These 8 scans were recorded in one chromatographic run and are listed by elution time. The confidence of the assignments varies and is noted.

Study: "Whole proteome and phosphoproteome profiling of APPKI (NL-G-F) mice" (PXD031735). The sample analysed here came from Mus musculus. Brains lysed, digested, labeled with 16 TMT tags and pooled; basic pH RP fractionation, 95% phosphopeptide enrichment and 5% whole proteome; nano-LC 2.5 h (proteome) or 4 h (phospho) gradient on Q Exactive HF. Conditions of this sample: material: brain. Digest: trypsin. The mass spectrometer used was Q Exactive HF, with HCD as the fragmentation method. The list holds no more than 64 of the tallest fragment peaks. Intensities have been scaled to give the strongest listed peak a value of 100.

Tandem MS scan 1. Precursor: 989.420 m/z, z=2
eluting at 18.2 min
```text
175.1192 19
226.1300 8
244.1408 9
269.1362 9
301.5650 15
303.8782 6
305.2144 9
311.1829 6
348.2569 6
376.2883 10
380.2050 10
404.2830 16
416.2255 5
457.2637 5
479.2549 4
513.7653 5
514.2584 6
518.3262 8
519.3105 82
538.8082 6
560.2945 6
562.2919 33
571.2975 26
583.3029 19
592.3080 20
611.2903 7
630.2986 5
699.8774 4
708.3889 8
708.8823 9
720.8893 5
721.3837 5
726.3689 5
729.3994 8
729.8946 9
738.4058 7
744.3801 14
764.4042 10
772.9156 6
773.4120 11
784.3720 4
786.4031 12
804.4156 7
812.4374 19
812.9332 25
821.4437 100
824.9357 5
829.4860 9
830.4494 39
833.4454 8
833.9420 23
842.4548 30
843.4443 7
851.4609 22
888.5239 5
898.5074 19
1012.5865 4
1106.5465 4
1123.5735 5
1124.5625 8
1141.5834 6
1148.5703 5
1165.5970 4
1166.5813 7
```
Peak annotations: {"175.1192": "y1", "404.2830": "b1", "519.3105": "b2", "829.4860": "b5", "244.1408": "y2-98", "457.2637": "y4-98", "898.5074": "b6-98", "376.2883": "a1", "311.1829": "GPR internal", "305.2144": "tag ion"}
Proposed sequence: [+304.2071]-VDGPRS[+79.9663]PS[+79.9663]YGRS[+79.9663]R
Certainty: possible, 55%
Runners-up: [+304.2071]-VDGPRS[+79.9663]PSY[+79.9663]GRS[+79.9663]R (unlikely, 15%)

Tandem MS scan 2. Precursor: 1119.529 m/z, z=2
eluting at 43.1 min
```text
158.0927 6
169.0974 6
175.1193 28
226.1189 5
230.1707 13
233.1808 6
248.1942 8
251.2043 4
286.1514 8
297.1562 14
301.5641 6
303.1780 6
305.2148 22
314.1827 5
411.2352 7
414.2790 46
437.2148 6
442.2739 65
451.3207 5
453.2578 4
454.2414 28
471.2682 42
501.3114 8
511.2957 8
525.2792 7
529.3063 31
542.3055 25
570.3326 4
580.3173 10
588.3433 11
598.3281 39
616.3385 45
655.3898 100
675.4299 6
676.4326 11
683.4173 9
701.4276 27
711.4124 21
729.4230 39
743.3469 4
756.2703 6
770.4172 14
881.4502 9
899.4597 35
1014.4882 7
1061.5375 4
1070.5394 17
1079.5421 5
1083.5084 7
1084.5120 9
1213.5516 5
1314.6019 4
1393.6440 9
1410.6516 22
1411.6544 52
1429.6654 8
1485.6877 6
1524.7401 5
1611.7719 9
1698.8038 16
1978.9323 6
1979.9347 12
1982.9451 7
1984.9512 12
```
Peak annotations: {"175.1193": "y1", "303.1780": "y2", "471.2682": "y4", "542.3055": "y5", "655.3898": "y6", "770.4172": "y7", "899.4597": "y8", "1014.4882": "y9", "442.2739": "b1", "529.3063": "b2", "616.3385": "b3", "729.4230": "b4", "158.0927": "y1-17", "286.1514": "y2-17", "453.2578": "y4-18", "454.2414": "y4-17", "525.2792": "y5-17", "881.4502": "y8-18", "1083.5084": "y10-98", "1410.6516": "y13-98", "511.2957": "b2-18", "598.3281": "b3-18", "711.4124": "b4-18", "414.2790": "a1", "501.3114": "a2", "588.3433": "a3", "701.4276": "a4", "169.0974": "AP internal", "297.1562": "PAQ internal", "305.2148": "tag ion", "1084.5120": "y10-98 13C", "1411.6544": "y13-98 13C"}
Proposed sequence: [+304.2071]-HSSLPTES[+79.9663]DEDIAPAQR at M+1
Certainty: probable, 85%
Runners-up: [+304.2071]-HSSLPT[+79.9663]ESDEDIAPAQR at M+1 (unlikely, 10%)

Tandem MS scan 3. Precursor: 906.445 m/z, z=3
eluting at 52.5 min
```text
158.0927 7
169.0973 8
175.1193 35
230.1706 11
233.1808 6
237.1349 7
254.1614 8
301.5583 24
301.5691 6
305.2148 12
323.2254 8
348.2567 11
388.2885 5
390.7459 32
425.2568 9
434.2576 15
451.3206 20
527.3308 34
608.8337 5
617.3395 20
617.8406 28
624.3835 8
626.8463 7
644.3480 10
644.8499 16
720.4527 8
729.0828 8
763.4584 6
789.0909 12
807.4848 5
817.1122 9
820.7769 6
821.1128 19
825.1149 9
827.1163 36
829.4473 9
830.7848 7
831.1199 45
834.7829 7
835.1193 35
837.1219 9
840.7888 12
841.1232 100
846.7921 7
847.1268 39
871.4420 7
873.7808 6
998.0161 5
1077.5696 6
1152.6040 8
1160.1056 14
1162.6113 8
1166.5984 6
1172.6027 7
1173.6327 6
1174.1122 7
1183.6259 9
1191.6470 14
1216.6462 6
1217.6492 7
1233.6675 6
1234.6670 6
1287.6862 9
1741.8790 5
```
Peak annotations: {"175.1193": "y1", "527.3308": "y5", "390.7459": "y7^2", "434.2576": "b1", "158.0927": "y1-17", "763.4584": "y7-17", "425.2568": "y8-98^2", "1233.6675": "y12-98", "617.3395": "y12-98^2", "1287.6862": "b9-98", "644.3480": "b9-98^2", "305.2148": "tag ion", "617.8406": "y12-98^2 13C", "644.8499": "b9-98^2 13C", "1234.6670": "y12-98 13C"}
Proposed sequence: [+304.2071]-ES[+79.9663]SREALVEPASES[+79.9663]PRPALAR at M+1
Certainty: possible, 40%
Runners-up: [+304.2071]-ESS[+79.9663]REALVEPASES[+79.9663]PRPALAR at M+1 (possible, 40%)

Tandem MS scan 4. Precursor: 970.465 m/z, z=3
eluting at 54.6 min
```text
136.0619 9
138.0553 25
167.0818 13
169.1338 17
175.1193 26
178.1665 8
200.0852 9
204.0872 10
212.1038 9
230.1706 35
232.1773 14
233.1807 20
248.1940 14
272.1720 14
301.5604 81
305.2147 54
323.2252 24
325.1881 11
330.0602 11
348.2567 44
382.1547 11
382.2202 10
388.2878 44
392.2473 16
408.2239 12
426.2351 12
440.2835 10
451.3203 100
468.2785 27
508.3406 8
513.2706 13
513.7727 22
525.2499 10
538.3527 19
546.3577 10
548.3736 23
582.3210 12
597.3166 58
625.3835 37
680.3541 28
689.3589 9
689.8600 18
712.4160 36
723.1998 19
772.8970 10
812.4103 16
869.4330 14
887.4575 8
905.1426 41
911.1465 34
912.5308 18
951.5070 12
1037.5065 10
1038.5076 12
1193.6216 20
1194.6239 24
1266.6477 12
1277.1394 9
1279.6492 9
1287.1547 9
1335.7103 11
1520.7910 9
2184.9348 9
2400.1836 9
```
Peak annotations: {"451.3203": "y1", "538.3527": "y2", "625.3835": "y3", "712.4160": "y4", "912.5308": "y6", "468.2785": "b1", "582.3210": "b2", "812.4103": "b4", "869.4330": "b5", "513.2706": "b6^2", "1335.7103": "y10-98", "1193.6216": "b8-98", "597.3166": "b8-98^2", "689.3589": "b10-98^2", "440.2835": "a1", "305.2147": "tag ion", "513.7727": "b6^2 13C", "689.8600": "b10-98^2 13C", "1194.6239": "b8-98 13C"}
Proposed sequence: [+304.2071]-YNTEGRVS[+79.9663]PSPS[+79.9663]QESLSSSK[+304.2071] at M+1
Certainty: probable, 85%
Runners-up: [+304.2071]-YNTEGRVS[+79.9663]PS[+79.9663]PSQESLSSSK[+304.2071] at M+1 (unlikely, 10%)

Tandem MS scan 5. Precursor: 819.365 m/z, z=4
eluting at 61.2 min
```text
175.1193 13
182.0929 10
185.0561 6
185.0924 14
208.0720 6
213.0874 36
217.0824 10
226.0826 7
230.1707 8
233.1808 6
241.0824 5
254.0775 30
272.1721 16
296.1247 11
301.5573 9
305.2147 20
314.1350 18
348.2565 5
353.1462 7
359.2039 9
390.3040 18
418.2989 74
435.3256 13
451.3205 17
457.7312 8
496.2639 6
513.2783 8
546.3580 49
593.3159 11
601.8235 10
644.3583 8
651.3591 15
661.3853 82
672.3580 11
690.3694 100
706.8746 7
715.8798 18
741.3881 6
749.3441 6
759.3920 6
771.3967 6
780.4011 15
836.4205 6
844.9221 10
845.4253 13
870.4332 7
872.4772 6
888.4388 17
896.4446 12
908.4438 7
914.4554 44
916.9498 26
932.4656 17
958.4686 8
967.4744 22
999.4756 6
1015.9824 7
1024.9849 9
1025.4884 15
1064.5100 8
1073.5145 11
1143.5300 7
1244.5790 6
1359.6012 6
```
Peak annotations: {"175.1193": "y1", "272.1721": "y2", "359.2039": "y3", "496.2639": "y4", "593.3159": "y5", "690.3694": "y6", "418.2989": "b1", "546.3580": "b2", "661.3853": "b3", "672.3580": "y6-18", "759.3920": "y7-98", "872.4772": "y8-98", "601.8235": "y11-98^2", "651.3591": "y12-98^2", "715.8798": "y13-98^2", "780.4011": "y14-98^2", "844.9221": "y15-98^2", "888.4388": "y16-98^2", "916.9498": "y17-98^2", "967.4744": "y18-98^2", "1024.9849": "y19-98^2", "1073.5145": "y20-98^2", "644.3583": "b3-17", "932.4656": "b6-98", "390.3040": "a1", "185.0924": "SP internal", "213.0874": "DP internal", "217.0824": "DT internal", "296.1247": "PDT-18 internal", "314.1350": "PDT internal", "305.2147": "tag ion", "845.4253": "y15-98^2 13C", "1025.4884": "y19-98^2 13C"}
Proposed sequence: [+304.2071]-LQDSS[+79.9663]DPDTGSEEEVSSRLS[+79.9663]PPHSPR at M+1
Certainty: possible, 50%
Runners-up: [+304.2071]-LQDS[+79.9663]SDPDTGSEEEVSSRLS[+79.9663]PPHSPR at M+1 (possible, 45%)

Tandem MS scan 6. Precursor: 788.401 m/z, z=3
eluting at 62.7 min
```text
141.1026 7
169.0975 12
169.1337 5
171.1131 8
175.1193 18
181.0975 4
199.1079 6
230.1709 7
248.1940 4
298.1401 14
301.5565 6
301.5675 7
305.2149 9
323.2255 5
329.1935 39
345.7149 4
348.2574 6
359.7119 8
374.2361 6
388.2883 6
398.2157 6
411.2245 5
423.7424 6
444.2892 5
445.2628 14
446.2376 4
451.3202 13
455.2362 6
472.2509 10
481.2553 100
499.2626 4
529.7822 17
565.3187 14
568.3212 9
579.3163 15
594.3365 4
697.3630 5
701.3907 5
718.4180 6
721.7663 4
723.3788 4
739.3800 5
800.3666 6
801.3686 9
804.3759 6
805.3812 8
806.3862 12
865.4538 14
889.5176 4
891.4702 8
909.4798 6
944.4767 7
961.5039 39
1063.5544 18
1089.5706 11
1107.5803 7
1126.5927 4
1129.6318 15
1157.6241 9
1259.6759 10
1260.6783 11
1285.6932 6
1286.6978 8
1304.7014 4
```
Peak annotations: {"175.1193": "y1", "329.1935": "y3", "718.4180": "b4", "359.7119": "b4^2", "423.7424": "b5^2", "961.5039": "b6", "481.2553": "b6^2", "529.7822": "b7^2", "1157.6241": "b8", "579.3163": "b8^2", "398.2157": "y4-98", "499.2626": "y5-98", "909.4798": "y9-98", "1107.5803": "y11-98", "701.3907": "b4-17", "944.4767": "b6-17", "472.2509": "b6-18^2", "1129.6318": "a8", "141.1026": "PA-28 internal", "169.0975": "PA internal", "171.1131": "PT-28 internal", "181.0975": "PT-18 internal", "199.1079": "PT internal", "298.1401": "PAE internal", "411.2245": "PAEL internal", "305.2149": "tag ion"}
Proposed sequence: [+304.2071]-RAGEQDPVPTPAELTS[+79.9663]PGR at M+1
Certainty: probable, 90%

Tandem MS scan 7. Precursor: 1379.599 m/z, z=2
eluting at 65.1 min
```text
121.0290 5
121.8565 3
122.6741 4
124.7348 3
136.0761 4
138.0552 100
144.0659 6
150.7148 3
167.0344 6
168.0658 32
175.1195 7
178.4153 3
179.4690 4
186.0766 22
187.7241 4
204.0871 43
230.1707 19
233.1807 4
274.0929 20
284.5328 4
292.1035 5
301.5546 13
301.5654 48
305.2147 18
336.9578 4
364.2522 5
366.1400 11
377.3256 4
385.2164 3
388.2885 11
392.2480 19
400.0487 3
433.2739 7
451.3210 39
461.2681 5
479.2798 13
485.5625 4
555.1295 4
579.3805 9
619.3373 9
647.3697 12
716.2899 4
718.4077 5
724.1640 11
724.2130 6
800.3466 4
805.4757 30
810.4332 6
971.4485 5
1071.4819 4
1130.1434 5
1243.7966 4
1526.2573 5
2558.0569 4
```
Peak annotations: {"451.3210": "y1", "579.3805": "y2", "805.4757": "y4", "392.2480": "b1", "479.2798": "b2", "647.3697": "b4", "810.4332": "b5", "971.4485": "b6", "461.2681": "b2-18", "364.2522": "a1", "136.0761": "immonium Y", "305.2147": "tag ion"}
Proposed sequence: [+304.2071]-SSPAYC[+58.0055]TS[+79.9663]SSDIT[+79.9663]EPEQK[+304.2071] at M+2
Certainty: unlikely, 15%
Runners-up: [+304.2071]-SSPAYC[+58.0055]T[+79.9663]SSSDIT[+79.9663]EPEQK[+304.2071] at M+2 (unlikely, 15%); [+304.2071]-SSPAYC[+58.0055]TSS[+79.9663]SDIT[+79.9663]EPEQK[+304.2071] at M+2 (unlikely, 10%); [+304.2071]-SSPAYC[+58.0055]TSSS[+79.9663]DIT[+79.9663]EPEQK[+304.2071] at M+2 (unlikely, 10%)

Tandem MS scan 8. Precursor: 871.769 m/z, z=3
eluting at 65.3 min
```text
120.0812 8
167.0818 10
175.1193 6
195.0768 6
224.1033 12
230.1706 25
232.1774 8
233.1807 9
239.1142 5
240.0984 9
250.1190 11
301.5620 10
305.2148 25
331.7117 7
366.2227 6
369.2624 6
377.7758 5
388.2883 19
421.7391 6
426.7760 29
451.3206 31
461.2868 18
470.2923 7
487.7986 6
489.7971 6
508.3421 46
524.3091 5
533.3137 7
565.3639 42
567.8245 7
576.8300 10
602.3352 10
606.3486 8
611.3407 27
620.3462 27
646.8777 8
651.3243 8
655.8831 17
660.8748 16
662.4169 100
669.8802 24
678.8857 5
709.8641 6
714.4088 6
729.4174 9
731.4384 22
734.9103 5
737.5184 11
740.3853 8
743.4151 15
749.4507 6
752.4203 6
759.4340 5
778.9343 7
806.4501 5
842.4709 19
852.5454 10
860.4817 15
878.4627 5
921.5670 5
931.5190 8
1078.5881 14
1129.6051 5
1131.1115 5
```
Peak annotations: {"451.3206": "y1", "508.3421": "y2", "565.3639": "y3", "662.4169": "y4", "331.7117": "y4^2", "737.5184": "b1", "369.2624": "b1^2", "852.5454": "b2", "426.7760": "b2^2", "731.4384": "y5-98", "366.2227": "y5-98^2", "860.4817": "y6-98", "931.5190": "y7-98", "1078.5881": "y8-98", "921.5670": "b3-98", "461.2868": "b3-98^2", "489.7971": "b4-98^2", "533.3137": "b5-98^2", "576.8300": "b6-98^2", "620.3462": "b7-98^2", "669.8802": "b8-98^2", "709.8641": "b8-18^2", "743.4151": "b9-98^2", "778.9343": "b10-98^2", "120.0812": "immonium F", "305.2148": "tag ion"}
Proposed sequence: [+304.2071]-K[+304.2071]DS[+79.9663]GSSSVFAES[+79.9663]PGGK[+304.2071] at M+1
Certainty: probable, 95%